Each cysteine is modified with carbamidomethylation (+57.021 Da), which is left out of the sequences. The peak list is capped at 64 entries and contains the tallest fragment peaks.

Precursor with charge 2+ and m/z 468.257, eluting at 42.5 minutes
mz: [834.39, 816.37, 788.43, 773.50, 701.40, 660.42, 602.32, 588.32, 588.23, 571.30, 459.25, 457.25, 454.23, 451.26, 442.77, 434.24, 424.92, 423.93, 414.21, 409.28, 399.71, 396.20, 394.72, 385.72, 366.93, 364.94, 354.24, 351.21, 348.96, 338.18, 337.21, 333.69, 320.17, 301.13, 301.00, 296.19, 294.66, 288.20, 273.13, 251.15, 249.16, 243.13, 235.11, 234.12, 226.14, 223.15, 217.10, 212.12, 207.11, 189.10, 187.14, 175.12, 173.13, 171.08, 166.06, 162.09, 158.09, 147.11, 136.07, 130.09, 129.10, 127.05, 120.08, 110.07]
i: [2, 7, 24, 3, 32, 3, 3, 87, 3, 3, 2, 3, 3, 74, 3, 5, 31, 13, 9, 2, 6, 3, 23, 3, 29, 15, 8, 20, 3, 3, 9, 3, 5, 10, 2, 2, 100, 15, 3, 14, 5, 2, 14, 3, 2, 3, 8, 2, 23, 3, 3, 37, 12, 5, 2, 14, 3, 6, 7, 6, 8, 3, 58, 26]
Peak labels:
m/z 175.12: y1
m/z 288.20: y2
m/z 451.26: y3
m/z 588.32: y4
m/z 294.66: y4^2+
m/z 701.40: y5
m/z 351.21: y5^2+
m/z 788.43: y6
m/z 394.72: y6^2+
m/z 235.11: b2
m/z 158.09: y1-17
m/z 434.24: y3-17
m/z 571.30: y4-17
m/z 385.72: y6-18^2+
m/z 217.10: b2-18
m/z 234.12: b4-18^2+
m/z 207.11: a2
m/z 459.25: precursor-18^2+
m/z 223.15: LH-28 internal
m/z 251.15: LH internal
m/z 273.13: HY-28 internal
m/z 301.13: HY internal
m/z 320.17: SLH-18 internal
m/z 338.18: SLH internal
m/z 414.21: LHY internal
m/z 110.07: immonium H
m/z 120.08: immonium F
m/z 136.07: immonium Y
Proposed sequence: FSLHYLR
How sure: firm, 99%
PTMs: none
Formula: C45H66N12O10
Backbone bonds with an ion: 6 of 6
Protein's organism: Homo sapiens

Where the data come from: Derived from Homo sapiens. The sample was digested using trypsin. Peptide fragmentation: HCD.